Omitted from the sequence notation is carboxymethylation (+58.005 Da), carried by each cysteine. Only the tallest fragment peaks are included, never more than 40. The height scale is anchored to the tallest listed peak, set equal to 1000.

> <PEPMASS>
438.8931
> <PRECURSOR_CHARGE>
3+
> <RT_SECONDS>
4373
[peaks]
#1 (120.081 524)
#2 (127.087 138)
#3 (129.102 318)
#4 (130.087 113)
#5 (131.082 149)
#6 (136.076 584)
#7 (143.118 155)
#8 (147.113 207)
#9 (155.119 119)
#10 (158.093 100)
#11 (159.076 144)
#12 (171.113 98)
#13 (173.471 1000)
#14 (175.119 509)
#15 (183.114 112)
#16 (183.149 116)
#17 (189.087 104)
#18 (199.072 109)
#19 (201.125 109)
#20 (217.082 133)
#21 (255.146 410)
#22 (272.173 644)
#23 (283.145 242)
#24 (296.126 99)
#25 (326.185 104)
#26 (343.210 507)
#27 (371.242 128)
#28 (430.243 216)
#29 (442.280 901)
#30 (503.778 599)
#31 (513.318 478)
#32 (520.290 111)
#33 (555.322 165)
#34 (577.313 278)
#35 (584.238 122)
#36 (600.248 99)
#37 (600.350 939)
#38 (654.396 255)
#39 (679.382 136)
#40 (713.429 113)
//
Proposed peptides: {"GGASEEALSAVAPR": "99%"}
Mass error: -0.1 ppm | Intensity explained: 52% | Backbone bonds with an ion: 7 of 13 | From protein: Synaptojanin-2 (SYNJ2, O15056) | Position in protein: 1188-1201 | Organism: Homo sapiens | Stretches of unproven order: G1-A7
Fragment matches: y6 at 600.350 | y4 at 442.280 | y2 at 272.173 | y1 at 175.119 | y3 at 343.210 | y5 at 513.318 | y2-NH3 at 255.146 | int(AV-CO) at 143.118 | int(AS-CO) at 131.082 | int(AS) at 159.076 | int(SE) at 217.082 | b7-H2O at 584.238 | y7 at 713.429 | int(LS-H2O) at 183.114 | int(SE-H2O) at 199.072 | int(LS) at 201.125 | int(SE-CO) at 189.087 | y3-NH3 at 326.185 | a3 at 158.093 | int(AV) at 171.113

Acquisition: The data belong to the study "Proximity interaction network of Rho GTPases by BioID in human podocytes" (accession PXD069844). The sample analysed here came from Homo sapiens. The sample: material: immortalized podocytes, streptavidin pulldown; treatment: BioID bait Rac1; genotype: nucleotide-free mutant. Proteolysis: trypsin. The spectra were recorded on Orbitrap Fusion.